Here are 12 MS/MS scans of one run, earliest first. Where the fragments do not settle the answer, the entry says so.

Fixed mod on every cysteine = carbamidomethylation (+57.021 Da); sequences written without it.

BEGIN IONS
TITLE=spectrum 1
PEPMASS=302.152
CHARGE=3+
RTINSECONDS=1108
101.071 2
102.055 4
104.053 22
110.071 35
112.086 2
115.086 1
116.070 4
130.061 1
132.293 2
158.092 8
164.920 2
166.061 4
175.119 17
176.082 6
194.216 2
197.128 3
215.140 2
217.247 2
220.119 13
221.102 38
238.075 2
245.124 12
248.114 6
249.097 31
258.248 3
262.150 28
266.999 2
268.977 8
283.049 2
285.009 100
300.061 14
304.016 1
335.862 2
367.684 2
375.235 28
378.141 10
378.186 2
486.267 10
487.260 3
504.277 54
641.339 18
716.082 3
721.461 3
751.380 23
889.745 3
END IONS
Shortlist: no confident match
Observed mass: 903.434 Da

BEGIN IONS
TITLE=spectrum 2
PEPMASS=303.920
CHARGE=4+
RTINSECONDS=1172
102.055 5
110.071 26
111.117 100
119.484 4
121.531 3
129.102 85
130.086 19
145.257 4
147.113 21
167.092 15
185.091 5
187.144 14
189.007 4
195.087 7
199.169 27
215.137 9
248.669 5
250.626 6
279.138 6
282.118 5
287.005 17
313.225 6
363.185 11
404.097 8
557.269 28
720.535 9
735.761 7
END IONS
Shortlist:
1) AKLETIGHSEK [fairly high]
Bonds covered: 5 of 10
Protein: DNA repair protein RecN (HMPREF9195_01881, A0AA87NKW4)
Observed mass: 1211.651 Da
Order not shown by the fragments: A1-L3, E4-I6, S9-E10
Fragment matches: imm E = 102.055 | imm H = 110.071 | y1-H2O = 129.102 | y1-NH3 = 130.086 | y1 = 147.113 | y4++ = 250.626 | y5++ = 279.138 | internal-GHS = 282.118 | b3 = 313.225 | y3 = 363.185 | y5 = 557.269

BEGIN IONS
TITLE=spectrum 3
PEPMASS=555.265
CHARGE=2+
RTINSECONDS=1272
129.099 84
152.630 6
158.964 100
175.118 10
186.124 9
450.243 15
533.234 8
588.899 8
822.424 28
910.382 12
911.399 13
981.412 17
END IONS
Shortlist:
1) KATDEDFQR [fairly high]
Bonds covered: 4 of 8
Protein: PSP1 C-terminal domain-containing protein (HMPREF9195_01338, A0AA87NSX4)
Observed mass: 1108.515 Da
Order not shown by the fragments: T3-D6, F7-Q8
Fragment matches: y1 = 175.118 | y3 = 450.243 | y7 = 910.382 | y8 = 981.412

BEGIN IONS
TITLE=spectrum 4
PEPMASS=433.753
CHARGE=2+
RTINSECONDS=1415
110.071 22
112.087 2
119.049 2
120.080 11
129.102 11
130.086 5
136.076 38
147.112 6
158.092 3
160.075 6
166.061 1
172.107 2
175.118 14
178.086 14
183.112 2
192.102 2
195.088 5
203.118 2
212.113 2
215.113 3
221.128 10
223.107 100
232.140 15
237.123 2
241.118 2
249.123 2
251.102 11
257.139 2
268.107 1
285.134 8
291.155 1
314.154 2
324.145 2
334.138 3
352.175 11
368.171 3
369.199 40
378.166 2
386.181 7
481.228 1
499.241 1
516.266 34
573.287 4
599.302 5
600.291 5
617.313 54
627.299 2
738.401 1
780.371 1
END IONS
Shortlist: no reliable match
Observed mass: 865.491 Da

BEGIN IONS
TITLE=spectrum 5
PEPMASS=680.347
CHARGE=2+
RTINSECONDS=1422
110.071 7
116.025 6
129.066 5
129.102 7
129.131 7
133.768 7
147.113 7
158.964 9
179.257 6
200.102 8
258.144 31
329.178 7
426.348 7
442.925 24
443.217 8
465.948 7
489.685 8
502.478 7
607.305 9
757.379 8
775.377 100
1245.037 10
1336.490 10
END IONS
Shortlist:
1) SGLAQQPAAGSSASK [fairly high]
Bonds covered: 4 of 14
Protein: SPOR domain-containing protein (HMPREF9195_00815, A0AA87NR98)
Observed mass: 1358.679 Da
Order not shown by the fragments: S1-L3, Q5-A8, A9-S14
Fragment matches: y1-H2O = 129.102 | y1 = 147.113 | internal-AAG = 200.102 | b3 = 258.144 | b4 = 329.178 | y10-H2O++ = 443.217 | y7 = 607.305 | y9-H2O = 757.379

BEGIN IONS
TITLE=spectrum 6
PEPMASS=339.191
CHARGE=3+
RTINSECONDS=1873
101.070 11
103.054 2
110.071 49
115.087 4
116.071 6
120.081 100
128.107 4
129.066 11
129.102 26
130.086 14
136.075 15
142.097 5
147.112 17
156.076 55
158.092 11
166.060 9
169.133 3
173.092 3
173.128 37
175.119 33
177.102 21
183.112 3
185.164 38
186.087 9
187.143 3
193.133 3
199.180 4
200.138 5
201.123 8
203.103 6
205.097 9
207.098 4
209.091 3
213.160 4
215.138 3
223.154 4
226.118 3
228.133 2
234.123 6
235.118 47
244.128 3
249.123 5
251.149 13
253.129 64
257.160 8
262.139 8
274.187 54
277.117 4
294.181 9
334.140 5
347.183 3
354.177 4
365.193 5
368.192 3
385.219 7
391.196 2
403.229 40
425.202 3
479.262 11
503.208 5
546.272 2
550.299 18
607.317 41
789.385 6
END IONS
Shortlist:
1) VLEHAGVYK [low]
Observed mass: 1014.551 Da
Fragment matches: imm H = 110.071 | y1-H2O = 129.102 | y1-NH3 = 130.086 | imm Y = 136.075 | y1 = 147.112 | a2 = 185.164 | b2 = 213.160 | internal-AGV = 228.133 | internal-HAGV = 365.193 | internal-AGVY = 391.196 | b4 = 479.262 | b5 = 550.299 | b6 = 607.317

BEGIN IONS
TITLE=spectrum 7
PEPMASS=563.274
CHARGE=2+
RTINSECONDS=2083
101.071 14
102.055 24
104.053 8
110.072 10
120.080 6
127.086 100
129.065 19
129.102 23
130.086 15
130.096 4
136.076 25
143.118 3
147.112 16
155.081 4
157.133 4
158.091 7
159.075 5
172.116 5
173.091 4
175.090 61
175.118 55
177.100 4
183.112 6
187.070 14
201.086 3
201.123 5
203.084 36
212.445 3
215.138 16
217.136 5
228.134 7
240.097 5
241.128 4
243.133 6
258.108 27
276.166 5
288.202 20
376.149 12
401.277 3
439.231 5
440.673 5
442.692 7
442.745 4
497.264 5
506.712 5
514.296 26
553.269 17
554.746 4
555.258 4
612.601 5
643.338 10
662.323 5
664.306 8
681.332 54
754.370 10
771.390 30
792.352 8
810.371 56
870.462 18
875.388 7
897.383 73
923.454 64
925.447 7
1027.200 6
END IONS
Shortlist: none found
Observed mass: 1124.533 Da

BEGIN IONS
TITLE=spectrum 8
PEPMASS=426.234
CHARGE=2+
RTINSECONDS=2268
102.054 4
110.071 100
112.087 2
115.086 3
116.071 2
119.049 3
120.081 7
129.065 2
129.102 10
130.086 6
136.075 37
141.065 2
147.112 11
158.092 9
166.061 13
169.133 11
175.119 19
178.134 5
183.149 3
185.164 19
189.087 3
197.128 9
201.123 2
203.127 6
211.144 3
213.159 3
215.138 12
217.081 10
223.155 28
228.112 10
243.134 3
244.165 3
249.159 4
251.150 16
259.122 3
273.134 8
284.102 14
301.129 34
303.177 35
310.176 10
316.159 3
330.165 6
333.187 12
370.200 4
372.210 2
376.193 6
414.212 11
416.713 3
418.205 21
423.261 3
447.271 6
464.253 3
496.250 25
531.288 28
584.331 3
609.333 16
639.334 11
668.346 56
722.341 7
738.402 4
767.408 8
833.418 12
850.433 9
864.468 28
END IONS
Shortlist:
1) ELIYTGR [low]
Observed mass: 850.453 Da
Fragment matches: a1 = 102.054 | imm R-NH3 = 112.087 | imm Y = 136.075 | y1-NH3 = 158.092 | y1 = 175.119 | a2 = 215.138 | b2 = 243.134 | y3-NH3 = 316.159 | y3 = 333.187 | y4 = 496.250 | y5 = 609.333
Probably mixed in: YHIPVHLDGAR (3+), giving b2 = 301.129 | y3 = 303.177 | b3 = 414.212 | y4 = 418.205 | y5 = 531.288 | y6 = 668.346 | y7 = 767.408 | y8 = 864.468

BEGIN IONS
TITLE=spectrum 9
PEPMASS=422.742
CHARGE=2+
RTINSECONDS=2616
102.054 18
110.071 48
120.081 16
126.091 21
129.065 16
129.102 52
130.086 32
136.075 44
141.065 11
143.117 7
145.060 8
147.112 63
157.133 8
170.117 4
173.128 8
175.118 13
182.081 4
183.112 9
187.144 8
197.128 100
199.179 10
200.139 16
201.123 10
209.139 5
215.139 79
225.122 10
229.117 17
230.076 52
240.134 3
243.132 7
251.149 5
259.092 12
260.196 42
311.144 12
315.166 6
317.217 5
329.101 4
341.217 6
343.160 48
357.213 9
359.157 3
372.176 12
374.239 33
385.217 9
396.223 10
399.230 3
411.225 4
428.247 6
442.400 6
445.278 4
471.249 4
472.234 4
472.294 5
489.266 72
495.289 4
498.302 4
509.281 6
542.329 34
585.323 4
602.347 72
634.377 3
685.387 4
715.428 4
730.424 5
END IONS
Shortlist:
1) EEVLNLK [very low]
2) EVIENLK [very low]
The fragments do not clearly separate these candidates.
Observed mass: 843.469 Da
Fragment matches, taking the likeliest candidate: a1 = 102.054 | y1-H2O = 129.102 | y1-NH3 = 130.086 | y1 = 147.112 | b2 = 259.092 | y2 = 260.196 | y3-NH3 = 357.213 | y3 = 374.239 | y6 = 715.428

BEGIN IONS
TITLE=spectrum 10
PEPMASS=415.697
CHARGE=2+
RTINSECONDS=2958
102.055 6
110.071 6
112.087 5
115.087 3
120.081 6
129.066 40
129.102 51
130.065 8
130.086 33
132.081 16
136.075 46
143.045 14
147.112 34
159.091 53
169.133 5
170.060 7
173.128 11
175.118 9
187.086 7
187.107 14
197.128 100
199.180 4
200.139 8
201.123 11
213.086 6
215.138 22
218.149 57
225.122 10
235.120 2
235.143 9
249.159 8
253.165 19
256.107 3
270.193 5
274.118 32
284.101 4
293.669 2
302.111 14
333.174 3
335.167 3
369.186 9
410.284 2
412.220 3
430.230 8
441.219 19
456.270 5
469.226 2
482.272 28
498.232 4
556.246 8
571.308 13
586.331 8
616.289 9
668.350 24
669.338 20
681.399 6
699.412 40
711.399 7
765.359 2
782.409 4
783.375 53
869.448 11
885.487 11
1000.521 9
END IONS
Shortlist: unidentified
Observed mass: 829.379 Da
Several fragments fit a peptide of similar m/z: EIDWLRPDAK (3+), giving y1 = 147.112 | y2 = 218.149 | y3 = 333.174 | y4 = 430.230 | y5 = 586.331 | y6 = 699.412 | y8 = 1000.521

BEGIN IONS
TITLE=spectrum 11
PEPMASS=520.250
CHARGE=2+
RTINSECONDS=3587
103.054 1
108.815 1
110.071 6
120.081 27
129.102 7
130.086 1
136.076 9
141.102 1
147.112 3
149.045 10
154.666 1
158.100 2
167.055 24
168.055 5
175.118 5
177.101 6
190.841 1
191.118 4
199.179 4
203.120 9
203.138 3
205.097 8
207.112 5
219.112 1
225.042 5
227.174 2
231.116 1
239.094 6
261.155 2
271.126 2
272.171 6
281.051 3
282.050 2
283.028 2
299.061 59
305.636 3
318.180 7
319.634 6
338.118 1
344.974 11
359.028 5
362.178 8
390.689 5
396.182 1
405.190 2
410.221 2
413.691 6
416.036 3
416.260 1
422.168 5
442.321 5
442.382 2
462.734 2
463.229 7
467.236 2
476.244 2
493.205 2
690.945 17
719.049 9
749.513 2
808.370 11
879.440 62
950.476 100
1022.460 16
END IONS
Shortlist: unassigned
Observed mass: 1038.485 Da

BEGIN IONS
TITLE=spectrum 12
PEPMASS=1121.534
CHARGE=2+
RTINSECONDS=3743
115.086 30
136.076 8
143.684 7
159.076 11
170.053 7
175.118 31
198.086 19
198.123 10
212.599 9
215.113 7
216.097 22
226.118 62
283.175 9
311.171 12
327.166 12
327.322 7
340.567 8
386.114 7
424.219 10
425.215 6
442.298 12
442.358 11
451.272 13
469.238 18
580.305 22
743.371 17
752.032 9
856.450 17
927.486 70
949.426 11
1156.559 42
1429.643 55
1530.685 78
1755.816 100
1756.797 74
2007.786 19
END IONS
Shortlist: none found
Observed mass: 2241.053 Da

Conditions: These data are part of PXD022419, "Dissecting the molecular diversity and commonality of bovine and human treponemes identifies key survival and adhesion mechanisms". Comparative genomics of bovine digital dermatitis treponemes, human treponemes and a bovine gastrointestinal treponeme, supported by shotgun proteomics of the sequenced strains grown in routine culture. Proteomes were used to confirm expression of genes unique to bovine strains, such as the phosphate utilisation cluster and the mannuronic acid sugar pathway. Sample details: material: cell pellet. For digestion, trypsin was used. Acquired on Q Exactive.